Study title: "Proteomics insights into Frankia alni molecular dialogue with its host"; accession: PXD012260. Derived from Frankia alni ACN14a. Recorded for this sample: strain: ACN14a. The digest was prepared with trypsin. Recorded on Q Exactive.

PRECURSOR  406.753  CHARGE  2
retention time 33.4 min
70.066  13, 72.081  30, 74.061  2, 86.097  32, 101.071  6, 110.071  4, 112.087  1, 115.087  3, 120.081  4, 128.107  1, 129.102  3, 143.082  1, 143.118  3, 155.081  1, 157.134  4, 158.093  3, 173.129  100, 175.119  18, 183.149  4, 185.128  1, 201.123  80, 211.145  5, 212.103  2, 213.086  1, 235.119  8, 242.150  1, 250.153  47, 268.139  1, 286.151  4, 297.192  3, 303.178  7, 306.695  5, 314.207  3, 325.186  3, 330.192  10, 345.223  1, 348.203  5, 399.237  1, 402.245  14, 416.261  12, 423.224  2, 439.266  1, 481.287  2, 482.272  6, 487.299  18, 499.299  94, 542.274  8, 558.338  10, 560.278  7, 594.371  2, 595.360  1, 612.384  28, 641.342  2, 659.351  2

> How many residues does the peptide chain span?
8 residues in total.

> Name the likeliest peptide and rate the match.
TVLPGGLR 0.99

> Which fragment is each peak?
immonium P (70.066); immonium V (72.081); a(1) (74.061); immonium L/I (86.097); immonium R-17 (112.087); internal-PG (155.081); y(1)-17 (158.093); a(2) (173.129); y(1) (175.119); internal-LP-28 (183.149); b(2) (201.123); internal-LP (211.145); internal-PGG (212.103); y(5)(2+) (250.153); y(6)(2+) (306.695); b(3) (314.207); internal-LPGG (325.186); y(3) (345.223); y(4) (402.245); y(5)-17 (482.272); y(5) (499.299); y(6)-17 (595.360); y(6) (612.384)
Probable co-eluting peptide: HPLPDVAALQR/3 at m/z 406.23, with b(2) (235.119); y(2) (303.178); b(3) (348.203); y(3) (416.261); y(4) (487.299); y(5) (558.338); b(6) (659.351)